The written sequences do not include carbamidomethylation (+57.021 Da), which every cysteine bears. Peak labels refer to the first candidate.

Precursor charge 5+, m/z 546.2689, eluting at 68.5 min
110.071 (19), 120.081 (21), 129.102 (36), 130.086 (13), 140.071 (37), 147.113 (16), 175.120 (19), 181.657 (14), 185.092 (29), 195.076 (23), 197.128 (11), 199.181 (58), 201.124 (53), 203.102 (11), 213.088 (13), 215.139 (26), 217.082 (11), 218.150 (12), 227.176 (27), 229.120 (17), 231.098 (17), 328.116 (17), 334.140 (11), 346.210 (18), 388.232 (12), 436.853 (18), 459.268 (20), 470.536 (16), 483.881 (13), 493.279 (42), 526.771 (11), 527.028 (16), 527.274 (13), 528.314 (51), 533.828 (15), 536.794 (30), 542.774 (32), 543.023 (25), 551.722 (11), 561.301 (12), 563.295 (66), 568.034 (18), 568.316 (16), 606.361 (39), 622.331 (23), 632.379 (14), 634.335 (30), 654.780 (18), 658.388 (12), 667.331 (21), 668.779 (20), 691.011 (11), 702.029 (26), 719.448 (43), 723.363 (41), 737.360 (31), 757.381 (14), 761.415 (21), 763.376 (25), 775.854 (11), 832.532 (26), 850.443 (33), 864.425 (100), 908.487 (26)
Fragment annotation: imm H (110.071), imm F (120.081), y1-H2O (129.102), y1-NH3 (130.086), y1 (147.113), y2-NH3 (201.124), a2 (203.102), b2-H2O (213.088), y2 (218.150), b2 (231.098), b3-H2O (328.116), y4 (346.210), y5 (493.279), y10 2+ (533.828), y6 (606.361), y17 3+ (667.331), y18 3+ (691.011), y7 (719.448), y19 3+ (723.363), y8 (832.532)
Peptide matches: {"ETDLTPAHCHM(+15.99)HTNPHLLIFGAAK": "very strong"}
PTMs: oxidation on M11
Chemical formula: C119H183N35O35S2
Calculated mass: 2726.3057 Da
Share of listed intensity explained: 31%
Backbone bonds with an ion: 12 of 23
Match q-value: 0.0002
Protein: ESX-1 secretion system protein EccCb1 (eccCb1, P9WNB1)
Species: Mycobacterium tuberculosis
Observed mass: 2726.308 Da
Residues whose order the peaks leave open: E1-T2, D3-T5, H8-N14, P15-H16, G21-A22
Probable second peptide in the scan: LLTEAPFGSR, charge 2, m/z 545.80; its peaks: y1 (175.120), b2 (227.176), y5 (563.295), y6 (634.335), y7 (763.376), y8 (864.425)

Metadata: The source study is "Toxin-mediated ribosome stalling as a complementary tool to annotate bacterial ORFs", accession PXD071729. Sample: Mycobacterium tuberculosis H37Rv. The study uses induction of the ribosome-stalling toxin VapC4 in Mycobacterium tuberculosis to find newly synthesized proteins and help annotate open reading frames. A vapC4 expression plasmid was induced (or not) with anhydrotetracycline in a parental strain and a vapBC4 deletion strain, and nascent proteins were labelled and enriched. The enzyme used for digestion was trypsin. Tandem mass spectra were obtained on Orbitrap Eclipse.